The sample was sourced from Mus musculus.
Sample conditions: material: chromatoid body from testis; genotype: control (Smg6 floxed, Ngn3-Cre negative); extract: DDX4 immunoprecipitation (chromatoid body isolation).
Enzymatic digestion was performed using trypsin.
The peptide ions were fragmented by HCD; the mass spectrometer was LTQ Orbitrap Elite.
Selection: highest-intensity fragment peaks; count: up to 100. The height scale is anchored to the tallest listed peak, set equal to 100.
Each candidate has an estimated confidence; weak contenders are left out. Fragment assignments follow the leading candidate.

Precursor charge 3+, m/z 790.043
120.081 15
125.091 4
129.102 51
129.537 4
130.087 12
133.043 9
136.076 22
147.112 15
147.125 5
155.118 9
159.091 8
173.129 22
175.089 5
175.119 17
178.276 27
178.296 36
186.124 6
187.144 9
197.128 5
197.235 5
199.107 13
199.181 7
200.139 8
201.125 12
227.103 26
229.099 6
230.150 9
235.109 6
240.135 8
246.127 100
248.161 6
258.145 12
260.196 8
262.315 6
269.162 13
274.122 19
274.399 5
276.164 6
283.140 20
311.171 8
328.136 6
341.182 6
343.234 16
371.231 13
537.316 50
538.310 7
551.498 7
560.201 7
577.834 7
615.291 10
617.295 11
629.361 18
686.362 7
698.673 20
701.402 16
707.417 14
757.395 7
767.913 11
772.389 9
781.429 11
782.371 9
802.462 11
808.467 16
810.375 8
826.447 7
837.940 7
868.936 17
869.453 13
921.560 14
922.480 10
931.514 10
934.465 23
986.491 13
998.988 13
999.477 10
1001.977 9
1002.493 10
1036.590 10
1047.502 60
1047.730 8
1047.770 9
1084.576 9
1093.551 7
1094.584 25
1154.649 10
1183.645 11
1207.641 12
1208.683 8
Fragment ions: 120.081 -> immonium F, 129.102 -> y1-H2O, 130.087 -> y1-NH3, 133.043 -> a1, 147.112 -> y1, 201.125 -> y4-NH3²⁺, 230.150 -> y2-H2O, 246.127 -> a2, 248.161 -> y2, 258.145 -> y6-NH3²⁺, 274.122 -> b2, 343.234 -> y3-H2O, 560.201 -> internal PEMSD, 629.361 -> y7, 698.673 -> y19³⁺, 767.913 -> y14²⁺, 868.936 -> y16²⁺, 934.465 -> y17²⁺, 998.988 -> y18²⁺, 1047.502 -> y19²⁺, 1154.649 -> y11-NH3
Best hit: C[Carbamidomethyl]IPEMSDSEFC[Carbamidomethyl]IRIPGGGITK with an M+1 precursor
Estimated probability: 90%
Modifications: carbamidomethylation on C1 and carbamidomethylation on C11
Molecular formula: C100H163N27O33S3
Monoisotopic mass: 2366.1069 Da
Explained intensity: 38%
Bonds covered: 8 of 20
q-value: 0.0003
Protein match: Proteasome assembly chaperone 2 (Psmg2, Q9EST4)
Residues: 168-188
Organism: Mus musculus
Residues whose order the peaks leave open: C1-I2, S6-D7, S8-I14, P15-I19